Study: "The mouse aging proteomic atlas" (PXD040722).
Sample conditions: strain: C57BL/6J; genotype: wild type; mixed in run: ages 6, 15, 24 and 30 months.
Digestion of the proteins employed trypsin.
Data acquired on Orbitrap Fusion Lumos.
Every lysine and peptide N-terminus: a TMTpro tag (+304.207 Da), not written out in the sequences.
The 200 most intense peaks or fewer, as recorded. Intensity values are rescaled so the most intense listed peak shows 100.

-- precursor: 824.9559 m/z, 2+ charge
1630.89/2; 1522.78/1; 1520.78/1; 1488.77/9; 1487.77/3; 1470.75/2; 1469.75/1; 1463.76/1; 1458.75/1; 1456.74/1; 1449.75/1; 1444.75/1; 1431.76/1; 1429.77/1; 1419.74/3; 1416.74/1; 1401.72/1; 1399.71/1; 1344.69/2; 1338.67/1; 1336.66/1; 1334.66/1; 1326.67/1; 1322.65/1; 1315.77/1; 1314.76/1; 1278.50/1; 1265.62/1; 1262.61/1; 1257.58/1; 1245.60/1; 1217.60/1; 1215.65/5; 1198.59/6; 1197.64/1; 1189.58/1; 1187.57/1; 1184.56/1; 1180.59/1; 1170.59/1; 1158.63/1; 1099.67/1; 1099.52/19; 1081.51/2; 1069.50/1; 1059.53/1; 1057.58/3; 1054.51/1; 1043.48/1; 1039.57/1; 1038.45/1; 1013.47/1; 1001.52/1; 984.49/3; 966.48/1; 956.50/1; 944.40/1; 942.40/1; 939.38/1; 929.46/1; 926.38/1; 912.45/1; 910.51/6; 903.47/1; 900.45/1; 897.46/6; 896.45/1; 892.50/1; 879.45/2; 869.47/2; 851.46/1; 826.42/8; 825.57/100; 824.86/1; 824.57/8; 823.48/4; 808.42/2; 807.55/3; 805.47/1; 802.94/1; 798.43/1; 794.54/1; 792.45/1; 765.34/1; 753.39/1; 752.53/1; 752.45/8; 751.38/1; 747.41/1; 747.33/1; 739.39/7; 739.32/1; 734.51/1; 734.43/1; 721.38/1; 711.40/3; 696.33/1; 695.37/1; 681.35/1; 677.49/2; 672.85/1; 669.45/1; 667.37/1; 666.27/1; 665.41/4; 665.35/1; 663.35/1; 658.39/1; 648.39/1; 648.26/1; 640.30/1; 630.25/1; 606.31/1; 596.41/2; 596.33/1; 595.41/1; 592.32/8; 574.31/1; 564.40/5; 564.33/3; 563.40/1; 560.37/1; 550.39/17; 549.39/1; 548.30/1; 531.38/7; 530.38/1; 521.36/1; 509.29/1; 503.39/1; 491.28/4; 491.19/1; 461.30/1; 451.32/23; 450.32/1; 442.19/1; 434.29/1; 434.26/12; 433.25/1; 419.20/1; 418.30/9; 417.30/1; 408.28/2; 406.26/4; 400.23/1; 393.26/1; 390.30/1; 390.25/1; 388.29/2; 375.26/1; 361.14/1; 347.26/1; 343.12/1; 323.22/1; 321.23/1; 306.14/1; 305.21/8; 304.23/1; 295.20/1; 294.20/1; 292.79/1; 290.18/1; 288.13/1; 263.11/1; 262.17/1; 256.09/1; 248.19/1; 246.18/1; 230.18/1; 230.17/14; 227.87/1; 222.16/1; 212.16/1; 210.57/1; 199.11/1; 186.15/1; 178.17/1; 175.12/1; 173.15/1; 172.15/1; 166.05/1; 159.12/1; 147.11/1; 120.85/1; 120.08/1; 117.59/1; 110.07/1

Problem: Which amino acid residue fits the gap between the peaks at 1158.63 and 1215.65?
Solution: The gap amounts to 57.02; the matching residue is glycine (G) at residue mass 57.02.

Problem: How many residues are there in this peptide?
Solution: 10 residues long.

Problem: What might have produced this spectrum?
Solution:
#1 EGTFSASDVK [very high]

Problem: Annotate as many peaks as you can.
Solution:
120.08 → F immonium
288.13 → int GTF-H2O
305.21 → tag ion
306.14 → int GTF
361.14 → int SASD
406.26 → a1
434.26 → b1
451.32 → y1
491.28 → b2
550.39 → y2
564.33 → a3
574.31 → b3-H2O
592.32 → b3
648.39 → y3-NH3
665.41 → y3
711.40 → a4
721.38 → b4-H2O
734.43 → y4-H2O
739.39 → b4
752.45 → y4
805.47 → y5-H2O
808.42 → b5-H2O
869.47 → a6
879.45 → b6-H2O
892.50 → y6-H2O
897.46 → b6
910.51 → y6
956.50 → a7
966.48 → b7-H2O
984.49 → b7
1039.57 → y7-H2O
1057.58 → y7
1081.51 → b8-H2O
1099.52 → b8
1158.63 → y8
1170.59 → a9
1180.59 → b9-H2O
1197.64 → y9-H2O
1198.59 → b9
1215.65 → y9

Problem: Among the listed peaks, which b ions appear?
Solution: b1, b2, b3, b4, b6, b7, b8 and b9.